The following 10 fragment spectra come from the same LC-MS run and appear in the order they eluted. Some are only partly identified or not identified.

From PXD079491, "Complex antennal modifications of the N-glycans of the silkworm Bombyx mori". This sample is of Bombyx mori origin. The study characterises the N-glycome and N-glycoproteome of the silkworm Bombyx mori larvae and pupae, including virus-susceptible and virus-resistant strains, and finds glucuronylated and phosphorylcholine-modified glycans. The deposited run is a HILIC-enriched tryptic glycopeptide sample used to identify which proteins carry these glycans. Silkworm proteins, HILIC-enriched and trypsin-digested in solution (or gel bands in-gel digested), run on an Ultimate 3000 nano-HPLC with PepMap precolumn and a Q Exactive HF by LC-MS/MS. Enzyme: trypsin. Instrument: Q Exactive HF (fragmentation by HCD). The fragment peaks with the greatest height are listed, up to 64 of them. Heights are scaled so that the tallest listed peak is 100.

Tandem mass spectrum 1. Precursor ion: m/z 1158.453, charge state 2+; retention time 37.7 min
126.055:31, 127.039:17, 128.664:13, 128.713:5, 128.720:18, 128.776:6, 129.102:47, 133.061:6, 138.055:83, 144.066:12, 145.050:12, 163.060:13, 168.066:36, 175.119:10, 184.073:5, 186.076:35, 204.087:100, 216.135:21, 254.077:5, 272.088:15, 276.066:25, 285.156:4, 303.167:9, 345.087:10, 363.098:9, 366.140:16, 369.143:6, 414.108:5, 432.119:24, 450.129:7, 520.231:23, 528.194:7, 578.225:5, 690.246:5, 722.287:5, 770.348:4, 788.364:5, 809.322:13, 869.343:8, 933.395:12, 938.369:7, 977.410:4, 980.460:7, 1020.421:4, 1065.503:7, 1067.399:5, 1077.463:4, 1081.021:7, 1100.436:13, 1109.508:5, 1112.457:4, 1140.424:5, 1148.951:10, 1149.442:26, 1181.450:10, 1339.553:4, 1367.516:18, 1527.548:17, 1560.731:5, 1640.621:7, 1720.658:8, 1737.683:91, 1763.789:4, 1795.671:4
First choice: DC(+57.02)SSKPLC(+57.02)GENEESSDC(+57.02)ANR isolated at M+1
ID confidence: 0.99
Share of listed intensity explained: 41% | Cleavages seen: 15 of 19 | Residues whose order the peaks leave open: G9-E10, S15-D16, C17-N19
Peak identities:
175.12: y1+
276.07: b2+
285.16: internal SSK-H2O
303.17: internal SSK
345.09: b3-H2O+
363.10: b3+
432.12: b4-H2O+
450.13: b4+
520.23: y4+
578.23: b5+
722.29: y6+
770.35: b7-H2O+
788.36: b7+
809.32: y7+
869.34: y15++
933.40: y16++
938.37: y8+
1020.42: y18++
1067.40: y9+
1100.44: y19++
1148.95: precursor-H2O++
1149.44: precursor-NH3++
1181.45: y10+
1367.52: y12+
1527.55: y13+
1640.62: y14+
1720.66: y15-NH3+
1737.68: y15+
1795.67: b16+

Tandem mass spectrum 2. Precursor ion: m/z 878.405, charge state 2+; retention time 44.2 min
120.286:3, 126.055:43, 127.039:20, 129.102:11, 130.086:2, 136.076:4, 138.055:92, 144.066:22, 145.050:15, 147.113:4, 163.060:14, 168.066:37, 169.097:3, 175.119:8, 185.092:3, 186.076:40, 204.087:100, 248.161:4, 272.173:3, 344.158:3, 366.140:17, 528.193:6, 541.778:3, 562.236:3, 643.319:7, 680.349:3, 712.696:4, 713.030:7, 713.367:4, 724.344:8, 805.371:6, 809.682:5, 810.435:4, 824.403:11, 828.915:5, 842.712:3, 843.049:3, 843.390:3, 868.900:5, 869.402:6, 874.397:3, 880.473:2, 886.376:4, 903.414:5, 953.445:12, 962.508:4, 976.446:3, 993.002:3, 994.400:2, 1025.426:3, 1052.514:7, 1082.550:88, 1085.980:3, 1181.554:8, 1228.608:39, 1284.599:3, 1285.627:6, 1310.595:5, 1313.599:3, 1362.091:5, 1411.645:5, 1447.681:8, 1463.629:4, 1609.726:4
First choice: AGNTTEEVEGSTTTETK isolated at M+1
ID confidence: 0.85
Share of listed intensity explained: 12% | Cleavages seen: 9 of 16 | Residues whose order the peaks leave open: A1-T4, G10-S11, T12-E15
Peak identities:
129.10: y1-H2O+
130.09: y1-NH3+
147.11: y1+
248.16: y2+
344.16: b4+
680.35: y6+
824.40: y8+
868.90: precursor-H2O++
869.40: precursor-H2O++ isotope
953.45: y9+
1052.51: y10+
1181.55: y11+
1310.60: y12+
1411.65: y13+
1609.73: y15-NH3+

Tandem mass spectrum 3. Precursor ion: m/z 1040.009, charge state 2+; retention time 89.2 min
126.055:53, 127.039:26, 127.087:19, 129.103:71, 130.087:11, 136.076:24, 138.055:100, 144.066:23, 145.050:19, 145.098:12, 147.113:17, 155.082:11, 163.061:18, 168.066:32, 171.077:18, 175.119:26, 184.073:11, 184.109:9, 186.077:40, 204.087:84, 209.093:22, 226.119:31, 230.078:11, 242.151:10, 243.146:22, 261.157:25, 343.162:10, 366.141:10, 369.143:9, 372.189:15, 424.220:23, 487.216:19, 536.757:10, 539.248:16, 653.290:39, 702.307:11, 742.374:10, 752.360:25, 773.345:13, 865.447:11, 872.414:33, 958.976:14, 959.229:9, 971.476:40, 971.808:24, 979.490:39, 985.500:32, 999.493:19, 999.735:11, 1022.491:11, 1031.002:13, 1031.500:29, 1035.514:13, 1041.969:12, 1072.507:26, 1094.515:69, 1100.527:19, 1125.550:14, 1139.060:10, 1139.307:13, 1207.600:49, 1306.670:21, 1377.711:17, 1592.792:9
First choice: NKEDSQAVIN(+0.98)NIVNDYNK
ID confidence: 0.99
Share of listed intensity explained: 48% | Cleavages seen: 15 of 17 | Residues whose order the peaks leave open: N1-K2, S5-Q6
Peak identities:
129.10: y1-H2O+
130.09: y1-NH3+
136.08: immonium Y
147.11: y1+
226.12: b2-NH3+
230.08: internal N(+0.98)N
243.15: b2+
261.16: y2+
343.16: internal IN(+0.98)N
372.19: b3+
424.22: y3+
487.22: b4+
539.25: y4+
653.29: y5+
702.31: b6+
752.36: y6+
773.35: b7+
865.45: y7+
872.41: b8+
979.49: y8+
985.50: b9+
1031.00: precursor-H2O++
1031.50: precursor-NH3++
1094.52: y9+
1100.53: b10+
1207.60: y10+
1306.67: y11+
1377.71: y12+
1592.79: y14+

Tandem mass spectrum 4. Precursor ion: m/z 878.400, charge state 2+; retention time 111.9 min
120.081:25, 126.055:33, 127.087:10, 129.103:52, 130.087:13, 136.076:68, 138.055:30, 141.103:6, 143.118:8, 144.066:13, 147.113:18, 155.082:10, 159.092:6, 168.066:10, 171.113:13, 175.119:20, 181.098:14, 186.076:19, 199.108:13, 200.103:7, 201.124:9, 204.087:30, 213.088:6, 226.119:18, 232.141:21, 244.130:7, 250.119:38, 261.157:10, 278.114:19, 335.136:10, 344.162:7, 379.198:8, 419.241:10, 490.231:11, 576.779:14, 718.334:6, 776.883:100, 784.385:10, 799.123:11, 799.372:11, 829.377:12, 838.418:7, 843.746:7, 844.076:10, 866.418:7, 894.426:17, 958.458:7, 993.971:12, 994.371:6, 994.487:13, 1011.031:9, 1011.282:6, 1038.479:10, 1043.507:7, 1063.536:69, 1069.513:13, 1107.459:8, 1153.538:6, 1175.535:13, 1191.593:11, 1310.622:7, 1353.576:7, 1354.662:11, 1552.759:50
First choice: (+57.02)-GYGFVHFETEEAANK
ID confidence: 0.65
Peak identities:
120.08: immonium F
129.10: y1-H2O+
130.09: y1-NH3+
136.08: immonium Y
147.11: y1+
244.13: y2-NH3+
250.12: a2+
261.16: y2+
278.11: b2+
335.14: b3+
718.33: b6+
1038.48: y9+
1175.54: y10+
1353.58: b11+

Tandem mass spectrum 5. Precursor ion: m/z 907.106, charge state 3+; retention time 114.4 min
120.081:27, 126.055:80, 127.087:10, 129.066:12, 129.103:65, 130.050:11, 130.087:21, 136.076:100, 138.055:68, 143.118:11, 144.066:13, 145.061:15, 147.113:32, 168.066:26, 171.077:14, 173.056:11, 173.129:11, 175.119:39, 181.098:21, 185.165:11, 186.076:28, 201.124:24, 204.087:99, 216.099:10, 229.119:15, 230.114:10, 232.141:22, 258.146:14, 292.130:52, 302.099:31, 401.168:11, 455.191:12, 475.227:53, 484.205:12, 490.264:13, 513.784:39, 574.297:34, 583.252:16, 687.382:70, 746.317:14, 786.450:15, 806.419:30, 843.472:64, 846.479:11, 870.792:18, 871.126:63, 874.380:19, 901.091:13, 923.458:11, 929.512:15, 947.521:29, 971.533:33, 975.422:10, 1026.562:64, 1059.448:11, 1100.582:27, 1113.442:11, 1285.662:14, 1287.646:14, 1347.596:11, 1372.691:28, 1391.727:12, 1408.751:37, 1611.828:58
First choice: EVMADIQSGGDVTQC(+57.02)TPPTALSGEVR isolated at M+1
ID confidence: 0.55
Peak identities:
175.12: y1+
201.12: a2+
229.12: b2+
513.78: y10++
901.09: precursor-NH3+++
929.51: y9+
1026.56: y10+
1287.65: y12+

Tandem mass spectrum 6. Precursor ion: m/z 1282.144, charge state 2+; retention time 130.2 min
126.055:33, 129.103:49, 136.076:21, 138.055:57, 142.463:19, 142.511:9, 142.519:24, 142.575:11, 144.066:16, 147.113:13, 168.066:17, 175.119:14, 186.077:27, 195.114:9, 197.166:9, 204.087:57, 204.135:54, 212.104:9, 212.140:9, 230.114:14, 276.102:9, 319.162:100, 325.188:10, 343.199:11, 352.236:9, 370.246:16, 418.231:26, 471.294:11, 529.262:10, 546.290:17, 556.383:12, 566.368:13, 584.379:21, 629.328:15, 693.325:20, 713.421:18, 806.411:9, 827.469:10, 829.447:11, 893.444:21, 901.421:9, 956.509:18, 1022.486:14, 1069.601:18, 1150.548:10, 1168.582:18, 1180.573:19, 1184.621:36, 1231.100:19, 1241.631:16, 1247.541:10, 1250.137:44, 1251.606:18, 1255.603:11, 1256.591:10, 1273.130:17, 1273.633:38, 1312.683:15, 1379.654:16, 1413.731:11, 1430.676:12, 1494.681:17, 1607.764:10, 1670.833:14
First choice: KIQTIENELDQTQESLM(+15.99)QVN(+0.98)GK
ID confidence: 0.99
Share of listed intensity explained: 65% | Cleavages seen: 19 of 21 | Residues whose order the peaks leave open: K1-Q3
Peak identities:
129.10: y1-H2O+
147.11: y1+
204.14: y2+
212.10: internal QT-H2O
230.11: internal QT
276.10: internal M(+15.99)Q
319.16: y3+
325.19: internal IQT-H2O
343.20: internal IQT
352.24: b3-H2O+
370.25: b3+
418.23: y4+
471.29: b4+
529.26: y5-NH3+
546.29: y5+
556.38: a5+
566.37: b5-H2O+
584.38: b5+
629.33: y6-CH4SO+
693.33: y6+
713.42: b6+
806.41: y7+
827.47: b7+
829.45: y8-CH4SO+
893.44: y8+
956.51: b8+
1022.49: y9+
1069.60: b9+
1150.55: y10+
1180.57: b20++
1184.62: b10+
1250.14: precursor-CH4SO++
1273.13: precursor-H2O++
1273.63: precursor-NH3++
1312.68: b11+
1379.65: y12+
1413.73: b12+
1430.68: y13-CH4SO+
1494.68: y13+
1607.76: y14+
1670.83: b14+

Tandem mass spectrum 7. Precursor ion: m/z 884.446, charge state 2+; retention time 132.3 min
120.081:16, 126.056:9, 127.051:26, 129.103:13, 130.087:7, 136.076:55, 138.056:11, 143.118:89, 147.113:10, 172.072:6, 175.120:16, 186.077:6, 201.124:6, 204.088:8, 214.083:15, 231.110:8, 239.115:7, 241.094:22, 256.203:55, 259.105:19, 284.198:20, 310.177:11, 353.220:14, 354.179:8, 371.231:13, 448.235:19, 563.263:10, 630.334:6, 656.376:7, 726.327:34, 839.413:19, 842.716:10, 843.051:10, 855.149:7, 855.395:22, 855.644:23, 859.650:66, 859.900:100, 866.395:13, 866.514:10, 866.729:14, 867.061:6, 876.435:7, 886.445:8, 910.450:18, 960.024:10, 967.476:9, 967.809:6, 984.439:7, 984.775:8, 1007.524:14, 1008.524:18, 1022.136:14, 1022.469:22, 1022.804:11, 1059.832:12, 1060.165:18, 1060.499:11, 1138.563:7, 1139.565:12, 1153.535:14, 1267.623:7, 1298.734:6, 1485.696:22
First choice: (+57.02)-IISMQMGGDLQQVYK
ID confidence: 0.40
Peak identities:
129.10: y1-H2O+
130.09: y1-NH3+
136.08: immonium Y
143.12: a1+
147.11: y1+
256.20: a2+
284.20: b2+
310.18: y2+
353.22: b3-H2O+
371.23: b3+
630.33: b5+
1007.52: y9+
1138.56: y10+

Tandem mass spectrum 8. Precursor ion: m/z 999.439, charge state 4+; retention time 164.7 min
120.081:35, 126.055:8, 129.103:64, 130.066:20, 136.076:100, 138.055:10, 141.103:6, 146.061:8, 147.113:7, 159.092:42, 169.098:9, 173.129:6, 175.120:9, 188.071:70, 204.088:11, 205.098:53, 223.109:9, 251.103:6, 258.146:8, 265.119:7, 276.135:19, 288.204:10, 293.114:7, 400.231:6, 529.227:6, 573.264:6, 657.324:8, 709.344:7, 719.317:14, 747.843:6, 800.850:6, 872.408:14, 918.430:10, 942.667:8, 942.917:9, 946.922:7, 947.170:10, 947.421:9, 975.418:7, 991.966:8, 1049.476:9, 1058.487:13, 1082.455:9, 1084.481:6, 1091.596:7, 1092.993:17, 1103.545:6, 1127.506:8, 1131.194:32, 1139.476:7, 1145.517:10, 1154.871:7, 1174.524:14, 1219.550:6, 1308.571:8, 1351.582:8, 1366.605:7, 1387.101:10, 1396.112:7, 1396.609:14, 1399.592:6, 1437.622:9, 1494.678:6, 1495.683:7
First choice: SIGHQWYWSYEYSDFNNIEFDSYMIPSNEMKN
ID confidence: 0.90
Share of listed intensity explained: 33% | Cleavages seen: 9 of 31 | Cleavage: one end was not made by the enzyme | Residues whose order the peaks leave open: S1-G3, H4-W6, S13-F15, N16-N32
Peak identities:
120.08: immonium F
136.08: immonium Y
159.09: immonium W
173.13: a2+
258.15: b3+
573.26: b9++
709.34: b6+
719.32: b11++
800.85: b12++
872.41: b7+
975.42: b15++
1058.49: b8+
1127.51: b9-H2O+
1145.52: b9+
1308.57: b10+
1437.62: b11+

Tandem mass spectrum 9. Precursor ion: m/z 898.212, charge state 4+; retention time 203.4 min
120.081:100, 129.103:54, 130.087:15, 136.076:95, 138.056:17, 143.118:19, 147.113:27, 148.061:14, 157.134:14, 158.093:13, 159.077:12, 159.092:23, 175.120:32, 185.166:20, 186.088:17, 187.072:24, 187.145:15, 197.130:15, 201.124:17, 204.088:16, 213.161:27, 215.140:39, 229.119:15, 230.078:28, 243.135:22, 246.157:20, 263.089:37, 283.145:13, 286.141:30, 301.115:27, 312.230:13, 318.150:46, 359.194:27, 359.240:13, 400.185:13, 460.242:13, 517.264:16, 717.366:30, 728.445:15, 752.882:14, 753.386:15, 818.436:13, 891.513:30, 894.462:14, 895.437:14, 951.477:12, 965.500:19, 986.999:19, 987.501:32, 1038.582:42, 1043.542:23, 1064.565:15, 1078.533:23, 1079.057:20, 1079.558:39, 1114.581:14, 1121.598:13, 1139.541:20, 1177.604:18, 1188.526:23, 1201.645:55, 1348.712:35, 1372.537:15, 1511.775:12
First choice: (+57.02)-GDAVLVHAGSGGVGQAAIAIALHAGC(+57.02)DVFTTVGTPDK
ID confidence: 0.40
Close rivals: GD(+57.02)AVLVHAGSGGVGQAAIAIALHAGC(+57.02)DVFTTVGTPDK (confidence 0.20)
The doubt is over which residue is modified.
Peak identities (top candidate):
120.08: immonium F
129.10: y1-H2O+
130.09: y1-NH3+
147.11: y1+
230.08: b2+
286.14: internal DAV
301.12: b3+
312.23: internal VLV
359.19: y3+
400.19: b4+
460.24: y4+
517.26: y5+
752.88: b17++
753.39: b17++ isotope
818.44: y8+
951.48: y18++
965.50: y9+
987.00: y19++
987.50: y19++ isotope
1043.54: y20++
1064.57: y10+
1078.53: b12+
1079.06: y21++
1079.56: y21++ isotope
1114.58: y22++
1177.60: b13+

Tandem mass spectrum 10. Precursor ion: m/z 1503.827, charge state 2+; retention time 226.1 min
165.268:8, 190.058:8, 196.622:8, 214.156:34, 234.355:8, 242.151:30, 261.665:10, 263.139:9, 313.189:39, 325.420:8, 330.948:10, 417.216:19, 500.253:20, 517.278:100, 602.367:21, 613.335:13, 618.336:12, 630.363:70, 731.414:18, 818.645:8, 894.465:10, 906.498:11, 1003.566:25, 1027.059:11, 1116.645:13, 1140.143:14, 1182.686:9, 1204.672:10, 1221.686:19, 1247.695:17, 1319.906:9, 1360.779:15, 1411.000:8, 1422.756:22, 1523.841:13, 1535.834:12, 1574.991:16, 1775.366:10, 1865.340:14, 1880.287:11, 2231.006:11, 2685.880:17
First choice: (+57.02)-AIAFGIPYIIMLYMGIQVILYYVTAL
ID confidence: 0.40
Peak identities:
214.16: a2+
242.15: b2+
263.14: internal YV
313.19: b3+
517.28: b5+
602.37: a6+
618.34: internal PYIIM
630.36: b6+
1003.57: b9+
1116.65: b10+
1182.69: y10+
1247.70: b11+
1360.78: b12+
1523.84: b13+